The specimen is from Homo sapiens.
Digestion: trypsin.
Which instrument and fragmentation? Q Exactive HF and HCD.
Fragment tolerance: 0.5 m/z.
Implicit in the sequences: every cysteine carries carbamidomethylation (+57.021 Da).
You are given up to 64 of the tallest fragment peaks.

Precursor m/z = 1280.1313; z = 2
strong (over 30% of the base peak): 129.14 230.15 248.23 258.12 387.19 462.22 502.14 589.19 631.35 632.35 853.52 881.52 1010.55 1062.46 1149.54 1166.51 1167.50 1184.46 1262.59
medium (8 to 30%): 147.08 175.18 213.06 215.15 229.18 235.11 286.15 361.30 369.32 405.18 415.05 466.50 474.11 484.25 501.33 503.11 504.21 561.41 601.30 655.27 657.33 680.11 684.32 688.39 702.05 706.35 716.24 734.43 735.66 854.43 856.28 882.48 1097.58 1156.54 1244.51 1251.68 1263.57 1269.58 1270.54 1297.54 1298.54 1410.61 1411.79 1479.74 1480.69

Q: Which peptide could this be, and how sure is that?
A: LDLTGPHFESSILSPCEDVTLTK (99%)

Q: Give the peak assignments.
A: 129.14 -> y1-H2O | 147.08 -> y1 | 229.18 -> b2 | 248.23 -> y2 | 361.30 -> y3 | 462.22 -> y4 | 561.41 -> y5 | 688.39 -> y12++ | 706.35 -> a7 | 716.24 -> b7-H2O | 734.43 -> b7 | 881.52 -> b8 | 882.48 -> b8 isotope | 1010.55 -> b9 | 1062.46 -> y9 | 1097.58 -> b10 | 1149.54 -> y10 | 1156.54 -> b21++ or a11 | 1166.51 -> b11-H2O or y21++ | 1184.46 -> b11 | 1244.51 -> y11-H2O | 1262.59 -> y11 | 1263.57 -> y11 isotope | 1269.58 -> a12 | 1297.54 -> b12 | 1298.54 -> b12 isotope | 1410.61 -> b13 | 1411.79 -> b13 isotope | 1479.74 -> b14-H2O

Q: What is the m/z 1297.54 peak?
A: The signal at m/z 1297.54 corresponds to b12, namely the first 12 residues (LDLTGPHFESSI), charge 1+.

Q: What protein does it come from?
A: Protein AHNAK2 (AHNAK2, Q8IVF2), residues 4772 to 4794.

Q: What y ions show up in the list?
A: y1, y2, y3, y4, y5, y9, y10, y11 and y12.